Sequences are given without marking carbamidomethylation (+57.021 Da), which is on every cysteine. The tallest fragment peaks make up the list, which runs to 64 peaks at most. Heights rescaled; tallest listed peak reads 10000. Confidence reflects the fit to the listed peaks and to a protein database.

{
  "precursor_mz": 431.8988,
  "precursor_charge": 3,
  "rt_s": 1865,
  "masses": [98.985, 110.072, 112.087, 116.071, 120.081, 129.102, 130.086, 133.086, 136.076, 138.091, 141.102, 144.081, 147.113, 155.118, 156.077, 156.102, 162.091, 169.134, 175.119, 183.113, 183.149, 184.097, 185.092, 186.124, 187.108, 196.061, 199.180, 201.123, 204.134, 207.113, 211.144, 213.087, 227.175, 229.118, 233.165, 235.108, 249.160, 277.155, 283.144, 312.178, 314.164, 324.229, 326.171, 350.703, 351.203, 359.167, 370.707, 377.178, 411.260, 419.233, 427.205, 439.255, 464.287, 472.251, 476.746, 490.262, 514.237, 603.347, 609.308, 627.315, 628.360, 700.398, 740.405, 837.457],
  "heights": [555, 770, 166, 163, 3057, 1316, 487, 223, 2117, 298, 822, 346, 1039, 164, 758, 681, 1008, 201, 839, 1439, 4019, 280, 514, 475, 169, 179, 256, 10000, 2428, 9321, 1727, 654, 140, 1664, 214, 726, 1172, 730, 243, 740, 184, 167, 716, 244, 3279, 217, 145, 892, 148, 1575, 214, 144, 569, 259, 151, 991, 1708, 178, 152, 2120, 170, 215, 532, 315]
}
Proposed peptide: DLLDPIISDRH
Reliability: confident, 99%
Monoisotopic mass: 1292.6725 Da; Intensity explained: 34%; Bond coverage: 9 of 10
Annotated peaks: {"201.123": "a2", "627.315": "y5", "514.237": "y4", "229.118": "b2", "419.233": "y7++", "110.072": "immonium H", "156.077": "y1", "312.178": "y2", "326.171": "internal LDP", "740.405": "y6", "837.457": "y7", "472.251": "internal ISDR", "359.167": "internal SDR", "427.205": "y3", "314.164": "y5++", "324.229": "internal PII", "112.087": "immonium R-NH3", "609.308": "y5-H2O", "476.746": "y8++", "411.260": "internal PIIS", "370.707": "y6++", "439.255": "internal LLDP"}

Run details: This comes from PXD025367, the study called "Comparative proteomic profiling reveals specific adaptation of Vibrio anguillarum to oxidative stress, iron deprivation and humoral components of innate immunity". Conditions of this sample: organism: Vibrio anguillarum. The proteins had been digested by trypsin. Peptides were fragmented with HCD and the spectra were recorded on Q Exactive.